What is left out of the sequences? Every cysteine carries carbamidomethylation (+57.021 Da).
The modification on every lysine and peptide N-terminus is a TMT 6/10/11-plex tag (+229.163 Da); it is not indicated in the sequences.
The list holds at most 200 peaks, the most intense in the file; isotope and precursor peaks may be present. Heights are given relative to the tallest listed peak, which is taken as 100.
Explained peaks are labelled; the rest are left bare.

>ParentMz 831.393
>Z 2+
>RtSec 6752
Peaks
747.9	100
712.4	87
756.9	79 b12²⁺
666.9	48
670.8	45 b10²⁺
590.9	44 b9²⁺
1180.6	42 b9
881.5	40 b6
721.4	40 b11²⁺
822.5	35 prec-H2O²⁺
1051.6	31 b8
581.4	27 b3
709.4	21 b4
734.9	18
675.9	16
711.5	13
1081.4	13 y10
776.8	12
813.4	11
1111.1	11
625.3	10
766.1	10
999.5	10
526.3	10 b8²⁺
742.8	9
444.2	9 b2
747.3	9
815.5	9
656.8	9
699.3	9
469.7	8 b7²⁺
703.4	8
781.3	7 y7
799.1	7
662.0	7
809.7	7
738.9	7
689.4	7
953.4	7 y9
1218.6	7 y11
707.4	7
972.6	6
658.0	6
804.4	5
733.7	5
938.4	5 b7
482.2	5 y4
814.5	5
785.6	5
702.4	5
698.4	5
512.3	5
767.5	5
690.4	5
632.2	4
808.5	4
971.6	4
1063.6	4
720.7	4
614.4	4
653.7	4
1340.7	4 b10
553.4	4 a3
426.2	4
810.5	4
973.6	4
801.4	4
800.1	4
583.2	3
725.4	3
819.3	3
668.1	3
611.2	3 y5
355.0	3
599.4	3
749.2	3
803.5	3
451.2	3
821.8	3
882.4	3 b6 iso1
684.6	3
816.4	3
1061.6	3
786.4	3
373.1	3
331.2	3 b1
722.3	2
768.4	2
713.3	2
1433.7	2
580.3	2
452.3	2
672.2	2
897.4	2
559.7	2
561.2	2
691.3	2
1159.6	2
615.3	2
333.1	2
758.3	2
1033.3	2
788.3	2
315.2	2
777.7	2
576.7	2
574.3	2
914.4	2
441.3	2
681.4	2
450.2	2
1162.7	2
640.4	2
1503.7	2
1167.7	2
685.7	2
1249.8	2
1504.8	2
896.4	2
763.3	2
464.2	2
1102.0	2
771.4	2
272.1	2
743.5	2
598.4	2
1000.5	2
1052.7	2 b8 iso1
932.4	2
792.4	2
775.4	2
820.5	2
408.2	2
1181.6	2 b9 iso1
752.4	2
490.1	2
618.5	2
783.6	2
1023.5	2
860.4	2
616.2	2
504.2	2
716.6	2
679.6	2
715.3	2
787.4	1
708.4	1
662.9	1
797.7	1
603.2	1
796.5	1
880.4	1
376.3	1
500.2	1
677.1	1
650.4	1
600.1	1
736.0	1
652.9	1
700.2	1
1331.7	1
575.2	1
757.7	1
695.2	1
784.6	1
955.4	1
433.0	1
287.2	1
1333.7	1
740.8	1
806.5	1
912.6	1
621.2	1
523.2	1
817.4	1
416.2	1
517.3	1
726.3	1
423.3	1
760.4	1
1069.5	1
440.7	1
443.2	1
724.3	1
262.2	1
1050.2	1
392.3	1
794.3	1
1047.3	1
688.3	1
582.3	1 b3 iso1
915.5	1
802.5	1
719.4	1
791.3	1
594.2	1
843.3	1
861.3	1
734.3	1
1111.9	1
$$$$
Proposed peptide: TLHQGDGLECTAM
Confidence: high
Calculated mass: 1660.7752 Da | Explained intensity: 39% | Backbone bonds with an ion: 11 of 12 | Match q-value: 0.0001 | Order taken from the database: G5-D6

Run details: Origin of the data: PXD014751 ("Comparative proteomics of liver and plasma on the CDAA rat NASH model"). The biological source of the sample is Rattus norvegicus. The sample: strain: Han Wistar (RjHan:WI); time: 12 weeks on diet; diet: CDAA and CSAA animals mixed in one TMT plex. Proteins were cut into peptides with trypsin. The measurements used Orbitrap Fusion Lumos as the mass spectrometer and CID for fragmentation. Fragment masses are of low resolution, good to about 0.5 m/z.